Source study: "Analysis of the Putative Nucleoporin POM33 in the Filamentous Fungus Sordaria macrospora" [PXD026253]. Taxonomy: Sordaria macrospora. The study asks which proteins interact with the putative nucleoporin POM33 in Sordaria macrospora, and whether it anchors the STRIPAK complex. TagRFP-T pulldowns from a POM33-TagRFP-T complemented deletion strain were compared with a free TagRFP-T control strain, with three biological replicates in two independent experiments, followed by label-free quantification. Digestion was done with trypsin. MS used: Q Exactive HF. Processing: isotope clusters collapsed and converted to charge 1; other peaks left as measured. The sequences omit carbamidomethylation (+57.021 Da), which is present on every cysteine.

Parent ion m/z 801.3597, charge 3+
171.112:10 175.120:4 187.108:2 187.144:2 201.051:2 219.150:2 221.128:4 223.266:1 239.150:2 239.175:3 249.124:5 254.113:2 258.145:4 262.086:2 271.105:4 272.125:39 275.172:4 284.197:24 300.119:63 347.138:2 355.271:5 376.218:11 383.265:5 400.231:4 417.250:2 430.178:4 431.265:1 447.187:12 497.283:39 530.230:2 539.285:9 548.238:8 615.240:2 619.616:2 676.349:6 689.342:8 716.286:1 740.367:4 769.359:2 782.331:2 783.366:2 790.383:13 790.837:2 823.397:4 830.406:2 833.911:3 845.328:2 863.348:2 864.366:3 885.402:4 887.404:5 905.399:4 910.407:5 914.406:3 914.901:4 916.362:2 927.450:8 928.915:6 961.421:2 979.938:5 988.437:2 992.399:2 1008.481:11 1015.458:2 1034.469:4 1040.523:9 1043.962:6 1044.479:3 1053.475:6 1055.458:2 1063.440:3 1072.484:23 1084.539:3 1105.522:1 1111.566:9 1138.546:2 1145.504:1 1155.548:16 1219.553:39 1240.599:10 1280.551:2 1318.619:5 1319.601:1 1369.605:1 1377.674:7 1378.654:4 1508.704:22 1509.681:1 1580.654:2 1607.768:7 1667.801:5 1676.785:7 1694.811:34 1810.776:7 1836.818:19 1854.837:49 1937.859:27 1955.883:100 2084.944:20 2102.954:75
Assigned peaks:
275.172  y2 +QK
376.218  y3 +T
539.285  y4 +Y
676.349  y5 +H
790.383  y6 +N
927.450  y7 +H
1040.523  y8 +L
1111.566  y9 +A
1240.599  y10 +E
1377.674  y11 +H
689.342  y11^2
1508.704  y12 +M
1607.768  y13 +V
1694.811  y14 +S
1854.837  y15 +C
1955.883  y16 +T
2102.954  y17 +F
201.051  b2 +[+27.9949]-GD
300.119  b3 +V
447.187  b4 +F
548.238  b5 +T
258.145  y2-NH3
910.407  y7-NH3
1676.785  y14-H2O
1836.818  y15-H2O
1937.859  y16-H2O
2084.944  y17-H2O
530.230  b5-H2O
1055.458  b18-H2O^2
272.125  a3
187.108  int. SV
221.128  int. FT-CO
249.124  int. FT
262.086  int. TC
347.138  int. CSV
Likeliest peptide: [+27.9949]-GDVFTCSVMHEALHNHYTQK
Match confidence: 90%
Mods: formylation on the N-terminus
Formula: C103H152N30O33S2
Monoisotopic mass: 2401.0580 Da
Mass error: -0.3 ppm
Share of listed intensity explained: 64%
Bonds covered: 17 of 19
Observed mass: 2401.057 Da